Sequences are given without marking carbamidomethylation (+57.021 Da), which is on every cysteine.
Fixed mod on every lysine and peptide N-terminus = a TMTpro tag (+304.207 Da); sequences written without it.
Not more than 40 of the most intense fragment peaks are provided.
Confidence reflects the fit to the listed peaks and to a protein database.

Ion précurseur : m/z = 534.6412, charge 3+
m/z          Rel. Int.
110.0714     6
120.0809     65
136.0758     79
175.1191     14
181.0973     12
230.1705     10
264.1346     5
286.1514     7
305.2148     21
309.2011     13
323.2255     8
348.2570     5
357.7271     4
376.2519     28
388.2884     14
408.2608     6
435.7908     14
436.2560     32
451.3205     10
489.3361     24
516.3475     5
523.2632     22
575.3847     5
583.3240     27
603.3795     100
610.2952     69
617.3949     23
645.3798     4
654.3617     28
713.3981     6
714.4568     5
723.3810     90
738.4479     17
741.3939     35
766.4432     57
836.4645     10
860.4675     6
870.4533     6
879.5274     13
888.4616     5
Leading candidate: AINYLISGYQR
P(correct): 90%
Modified residues: only the fixed ones; Monoisotopic mass: 1600.8898 Da; Precursor mass error: +7.5 ppm; Bond coverage: 8 of 10; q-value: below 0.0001; Protein match: Pregnancy zone protein (Pzp, Q61838); Position in protein: 1016-1026; Species: Mus musculus
Ions assigned: 175.1191: y1, 523.2632: y4, 610.2952: y5, 723.3810: y6, 836.4645: y7, 376.2519: b1, 489.3361: b2, 603.3795: b3, 766.4432: b4, 879.5274: b5, 286.1514: y2-NH3, 348.2570: a1, 575.3847: a3, 738.4479: a4, 136.0758: Y immonium, 305.2148: intact tag

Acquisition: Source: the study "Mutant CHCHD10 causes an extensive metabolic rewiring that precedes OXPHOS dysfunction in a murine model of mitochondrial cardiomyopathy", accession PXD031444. Sample species: Mus musculus. The sample: material: heart. Proteins were digested with trypsin. MS instrument: Orbitrap Fusion Lumos | fragmentation: HCD.